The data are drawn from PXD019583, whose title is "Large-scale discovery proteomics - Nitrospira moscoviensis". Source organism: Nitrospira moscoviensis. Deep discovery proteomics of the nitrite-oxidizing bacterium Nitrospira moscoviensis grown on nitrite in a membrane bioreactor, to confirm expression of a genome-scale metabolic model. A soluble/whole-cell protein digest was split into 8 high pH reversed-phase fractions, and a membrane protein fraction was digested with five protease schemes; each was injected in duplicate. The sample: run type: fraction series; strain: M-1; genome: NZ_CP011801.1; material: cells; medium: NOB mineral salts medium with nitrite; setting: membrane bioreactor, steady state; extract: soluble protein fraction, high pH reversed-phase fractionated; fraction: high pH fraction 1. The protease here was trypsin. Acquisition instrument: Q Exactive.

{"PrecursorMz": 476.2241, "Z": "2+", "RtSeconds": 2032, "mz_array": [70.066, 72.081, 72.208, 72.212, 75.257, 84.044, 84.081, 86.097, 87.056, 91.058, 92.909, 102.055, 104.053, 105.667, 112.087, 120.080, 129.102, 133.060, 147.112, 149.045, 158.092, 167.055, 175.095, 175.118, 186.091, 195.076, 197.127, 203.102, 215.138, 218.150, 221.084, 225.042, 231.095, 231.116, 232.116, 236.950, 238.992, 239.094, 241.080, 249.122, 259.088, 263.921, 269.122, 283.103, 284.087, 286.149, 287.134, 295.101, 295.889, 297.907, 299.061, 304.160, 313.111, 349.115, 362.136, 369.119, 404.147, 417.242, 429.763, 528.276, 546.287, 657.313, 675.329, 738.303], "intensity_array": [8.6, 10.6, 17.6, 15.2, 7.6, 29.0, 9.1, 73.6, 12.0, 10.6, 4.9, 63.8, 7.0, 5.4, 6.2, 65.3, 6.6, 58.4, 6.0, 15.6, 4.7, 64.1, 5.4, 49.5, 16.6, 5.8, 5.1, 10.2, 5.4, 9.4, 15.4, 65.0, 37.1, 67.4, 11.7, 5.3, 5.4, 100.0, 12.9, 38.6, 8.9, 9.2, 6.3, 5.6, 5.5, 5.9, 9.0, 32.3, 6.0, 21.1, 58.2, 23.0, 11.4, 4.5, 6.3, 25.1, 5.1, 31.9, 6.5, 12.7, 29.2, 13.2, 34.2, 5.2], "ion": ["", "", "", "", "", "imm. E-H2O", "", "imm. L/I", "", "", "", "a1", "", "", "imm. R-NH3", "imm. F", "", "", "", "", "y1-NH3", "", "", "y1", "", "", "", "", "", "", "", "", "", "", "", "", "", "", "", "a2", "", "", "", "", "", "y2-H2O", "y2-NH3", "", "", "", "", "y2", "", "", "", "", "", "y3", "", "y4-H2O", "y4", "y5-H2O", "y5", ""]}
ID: EFEELER (almost certain, 99%)
Formula: C41H62N10O16
Calculated monoisotopic mass: 950.4345 Da
Mass error: -0.9 ppm
Matched intensity: 36%
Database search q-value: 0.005
Measured neutral mass: 950.434 Da
Order not shown by the fragments: E1-F2